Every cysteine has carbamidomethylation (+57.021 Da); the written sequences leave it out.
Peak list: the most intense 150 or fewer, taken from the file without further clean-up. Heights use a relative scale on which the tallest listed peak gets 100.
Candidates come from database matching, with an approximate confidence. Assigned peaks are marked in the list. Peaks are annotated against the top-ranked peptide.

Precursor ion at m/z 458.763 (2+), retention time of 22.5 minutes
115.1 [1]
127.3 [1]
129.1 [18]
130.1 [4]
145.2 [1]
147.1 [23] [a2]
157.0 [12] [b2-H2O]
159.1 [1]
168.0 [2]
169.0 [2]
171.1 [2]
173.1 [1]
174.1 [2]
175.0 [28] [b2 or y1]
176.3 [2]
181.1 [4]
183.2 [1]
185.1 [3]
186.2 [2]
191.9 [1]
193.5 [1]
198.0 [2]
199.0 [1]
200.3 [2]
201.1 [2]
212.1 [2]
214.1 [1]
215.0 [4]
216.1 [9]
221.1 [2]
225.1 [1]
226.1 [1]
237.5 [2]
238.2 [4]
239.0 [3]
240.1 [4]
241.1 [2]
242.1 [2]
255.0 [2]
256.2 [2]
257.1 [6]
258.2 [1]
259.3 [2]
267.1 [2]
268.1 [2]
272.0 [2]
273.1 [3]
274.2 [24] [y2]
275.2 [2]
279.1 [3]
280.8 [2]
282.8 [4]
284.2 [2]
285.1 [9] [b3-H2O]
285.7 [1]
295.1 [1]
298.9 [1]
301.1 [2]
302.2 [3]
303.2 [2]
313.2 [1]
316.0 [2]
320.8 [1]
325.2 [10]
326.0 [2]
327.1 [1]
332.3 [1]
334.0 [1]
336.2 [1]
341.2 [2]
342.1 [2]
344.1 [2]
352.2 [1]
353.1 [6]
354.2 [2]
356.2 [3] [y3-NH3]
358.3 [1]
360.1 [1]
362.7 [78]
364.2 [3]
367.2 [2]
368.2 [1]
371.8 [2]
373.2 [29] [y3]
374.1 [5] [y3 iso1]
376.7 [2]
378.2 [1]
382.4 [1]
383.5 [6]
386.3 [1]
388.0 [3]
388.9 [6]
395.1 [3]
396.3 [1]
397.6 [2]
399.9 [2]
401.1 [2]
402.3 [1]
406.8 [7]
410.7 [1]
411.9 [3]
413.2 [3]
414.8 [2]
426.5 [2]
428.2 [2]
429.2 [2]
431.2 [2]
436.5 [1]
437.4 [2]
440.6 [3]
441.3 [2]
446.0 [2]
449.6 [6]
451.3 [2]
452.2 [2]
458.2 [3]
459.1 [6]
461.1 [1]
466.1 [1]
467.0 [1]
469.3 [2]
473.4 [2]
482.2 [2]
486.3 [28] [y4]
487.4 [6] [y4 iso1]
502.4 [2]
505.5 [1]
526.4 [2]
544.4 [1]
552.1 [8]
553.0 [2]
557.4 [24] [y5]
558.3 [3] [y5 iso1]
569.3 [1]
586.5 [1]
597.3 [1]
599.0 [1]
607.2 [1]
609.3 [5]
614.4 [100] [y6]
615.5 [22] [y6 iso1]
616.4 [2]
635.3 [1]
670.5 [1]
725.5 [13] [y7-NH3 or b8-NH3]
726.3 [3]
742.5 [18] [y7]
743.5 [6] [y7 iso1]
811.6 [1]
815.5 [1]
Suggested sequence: SSQGALVVR
Chance of being right: 99%
Could also be: none close
Mods: none | Calculated mass: 915.5138 Da | Cleavages seen: 6 of 8 | Species: Methylorubrum extorquens

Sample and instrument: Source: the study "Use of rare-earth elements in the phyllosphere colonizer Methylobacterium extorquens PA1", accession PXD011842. Sample source (organism): Methylorubrum extorquens PA1. Sample details: strain: PA1; material: bacterial cells; setting: in planta (Arabidopsis thaliana phyllosphere). The protein sample was treated with trypsin for digestion. Acquisition: HCD on Orbitrap Fusion. Expect fragment mass errors of up to 0.5 m/z.